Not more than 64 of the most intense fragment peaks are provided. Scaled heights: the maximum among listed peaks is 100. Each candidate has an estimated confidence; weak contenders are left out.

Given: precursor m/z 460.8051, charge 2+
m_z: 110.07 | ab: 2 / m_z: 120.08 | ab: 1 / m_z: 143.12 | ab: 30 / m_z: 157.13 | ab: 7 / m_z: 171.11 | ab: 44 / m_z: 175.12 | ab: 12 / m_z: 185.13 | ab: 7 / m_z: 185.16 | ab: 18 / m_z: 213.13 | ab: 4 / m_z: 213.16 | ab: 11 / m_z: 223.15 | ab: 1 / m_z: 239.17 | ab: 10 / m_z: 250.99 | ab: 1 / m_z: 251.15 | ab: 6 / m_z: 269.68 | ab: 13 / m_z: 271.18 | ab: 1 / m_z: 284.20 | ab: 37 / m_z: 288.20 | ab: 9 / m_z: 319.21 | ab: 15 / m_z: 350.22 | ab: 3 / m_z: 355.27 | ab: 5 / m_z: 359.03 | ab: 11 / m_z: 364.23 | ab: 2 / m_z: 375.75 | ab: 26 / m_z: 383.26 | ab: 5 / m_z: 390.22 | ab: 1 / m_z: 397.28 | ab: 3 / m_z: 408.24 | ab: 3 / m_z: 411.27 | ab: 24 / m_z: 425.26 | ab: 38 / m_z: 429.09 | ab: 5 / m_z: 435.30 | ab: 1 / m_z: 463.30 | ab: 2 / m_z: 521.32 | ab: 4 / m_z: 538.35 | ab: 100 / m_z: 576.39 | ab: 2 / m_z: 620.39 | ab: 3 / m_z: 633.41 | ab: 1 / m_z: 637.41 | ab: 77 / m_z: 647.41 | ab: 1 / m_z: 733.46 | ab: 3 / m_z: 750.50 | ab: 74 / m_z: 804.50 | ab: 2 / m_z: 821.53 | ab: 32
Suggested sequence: VALVLHLR
Certainty: very high, 99%
Matched intensity: 94%; Protein match: DNA-binding protein REPIN1 (REPIN1, Q9BWE0); Location: 129-136; Residues the ladder does not order: none
Ions assigned: 175.12 y1, 288.20 y2, 425.26 y3, 538.35 y4, 269.68 y4(2+), 637.41 y5, 319.21 y5(2+), 750.50 y6, 375.75 y6(2+), 821.53 y7, 411.27 y7(2+), 171.11 b2, 284.20 b3, 383.26 b4, 633.41 b6, 271.18 y2-NH3, 408.24 y3-NH3, 521.32 y4-NH3, 620.39 y5-NH3, 804.50 y7-NH3, 143.12 a2, 355.27 a4, 157.13 internal AL-CO, 185.13 internal AL, 185.16 internal LV-CO, 213.16 internal LV, 223.15 internal LH-CO, 251.15 internal LH, 350.22 internal VLH, 364.23 internal LHL, 397.28 internal ALVL, 463.30 internal LVLH, 110.07 immonium H

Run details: The sample was prepared from Homo sapiens. These are HCD spectra.